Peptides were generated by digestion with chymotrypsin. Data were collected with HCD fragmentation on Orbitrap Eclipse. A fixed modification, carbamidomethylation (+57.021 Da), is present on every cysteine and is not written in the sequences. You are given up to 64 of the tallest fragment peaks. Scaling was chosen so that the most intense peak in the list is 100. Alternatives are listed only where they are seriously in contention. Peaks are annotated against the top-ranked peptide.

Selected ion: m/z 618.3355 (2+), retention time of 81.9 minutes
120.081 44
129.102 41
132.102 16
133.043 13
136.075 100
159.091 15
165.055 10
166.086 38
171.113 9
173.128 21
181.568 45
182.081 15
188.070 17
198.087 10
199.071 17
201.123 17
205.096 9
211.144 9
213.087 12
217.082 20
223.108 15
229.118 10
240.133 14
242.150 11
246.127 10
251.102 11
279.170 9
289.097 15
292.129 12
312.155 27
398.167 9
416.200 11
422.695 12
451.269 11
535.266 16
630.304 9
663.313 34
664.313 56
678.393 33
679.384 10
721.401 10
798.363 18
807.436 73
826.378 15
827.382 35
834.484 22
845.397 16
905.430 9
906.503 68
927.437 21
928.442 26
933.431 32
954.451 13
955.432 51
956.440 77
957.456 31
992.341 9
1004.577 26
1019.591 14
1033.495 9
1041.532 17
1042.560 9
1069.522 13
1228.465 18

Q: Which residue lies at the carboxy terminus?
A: Y = tyrosine.

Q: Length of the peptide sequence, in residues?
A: 10 residues long.

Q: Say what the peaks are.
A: 182.081 -> y1, 451.269 -> y3, 678.393 -> y5, 807.436 -> y6, 906.503 -> y7, 1019.591 -> y8, 217.082 -> b2, 199.071 -> b2-H2O, 312.155 -> b3-H2O, 136.075 -> imm(Y)

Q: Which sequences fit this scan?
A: {"ESIVENIRIY": 0.99}

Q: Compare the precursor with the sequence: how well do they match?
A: The deviation from the calculated m/z of 618.3352 is +0.6 ppm.